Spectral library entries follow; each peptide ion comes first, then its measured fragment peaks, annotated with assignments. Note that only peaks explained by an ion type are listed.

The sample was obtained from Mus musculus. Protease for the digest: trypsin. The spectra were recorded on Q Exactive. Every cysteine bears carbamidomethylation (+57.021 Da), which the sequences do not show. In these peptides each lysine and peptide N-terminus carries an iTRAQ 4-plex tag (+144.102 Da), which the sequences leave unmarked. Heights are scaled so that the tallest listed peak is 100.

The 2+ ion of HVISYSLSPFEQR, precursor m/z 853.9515
-----
282.168 , 100.0 (b1)
303.177 , 92.9 (y2)
1213.585 , 71.2 (y10)
381.236 , 71.1 (b2)
175.119 , 65.6 (y1)
145.109 , 57.2 (tag ion)
1326.669 , 55.1 (y11)
659.314 , 51.6 (y5-NH3)
676.341 , 45.1 (y5)
1425.738 , 39.6 (y12)
963.490 , 32.2 (y8)
374.171 , 30.0 (internal-PFE)
245.128 , 29.1 (internal-PF)
1126.553 , 27.8 (y9)
286.151 , 27.6 (y2-NH3)
763.373 , 27.5 (y6)
217.133 , 27.0 (internal-PF-CO)
502.229 , 24.2 (internal-PFEQ)
563.342 , 23.6 (b4-H2O)
494.321 , 22.3 (b3)
110.071 , 21.0 (imm. H)
254.173 , 17.5 (a1)
158.092 , 16.3 (y1-NH3)
876.457 , 15.4 (y7)
746.347 , 14.6 (y6-NH3)
136.076 , 13.9 (imm. Y)
461.203 , 13.6 (internal-SPFE)
353.241 , 12.7 (a2)
120.081 , 12.0 (imm. F)
-----
Probability: 99%

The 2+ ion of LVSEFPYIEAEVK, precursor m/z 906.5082
-----
291.215 , 100.0 (y1)
390.283 , 87.1 (y2)
258.193 , 86.3 (b1)
145.109 , 73.1 (tag ion)
573.337 , 69.9 (b4)
357.262 , 52.0 (b2)
590.363 , 49.5 (y4)
720.408 , 48.3 (b5)
444.294 , 47.1 (b3)
1092.610 , 45.2 (y8)
555.326 , 44.5 (b4-H2O)
261.123 , 40.0 (internal-PY)
719.406 , 39.3 (y5)
233.128 , 36.2 (internal-PY-CO)
230.198 , 35.9 (a1)
426.283 , 35.4 (b3-H2O)
519.327 , 32.8 (y3)
545.342 , 26.6 (a4)
503.252 , 25.8 (internal-PYIE)
832.492 , 24.6 (y6)
374.208 , 22.3 (internal-PYI)
136.076 , 17.1 (imm. Y)
501.318 , 16.6 (y3-H2O)
574.286 , 15.3 (internal-PYIEA)
703.329 , 14.2 (internal-PYIEAE)
329.267 , 13.3 (a2)
995.561 , 13.2 (y7)
692.410 , 13.0 (a5)
120.081 , 12.6 (imm. F)
1239.675 , 11.9 (y9)
980.526 , 9.3 (b7)
461.203 , 8.1 (internal-SEFP)
364.150 , 8.0 (internal-SEF)
-----
Probability: 99%

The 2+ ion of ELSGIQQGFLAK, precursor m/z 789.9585
-----
291.215 , 100.0 (y1)
362.252 , 35.2 (y2)
531.290 , 34.3 (b4)
145.108 , 28.0 (tag ion)
274.152 , 27.2 (b1)
679.426 , 24.1 (y5)
475.335 , 17.7 (y3)
120.081 , 17.2 (imm. F)
644.374 , 16.9 (b5)
246.157 , 16.3 (a1)
513.280 , 13.1 (b4-H2O)
387.235 , 12.5 (b2)
772.435 , 10.8 (b6)
616.378 , 10.2 (a5)
474.269 , 9.6 (b3)
807.485 , 8.7 (y6)
-----
Probability: 99%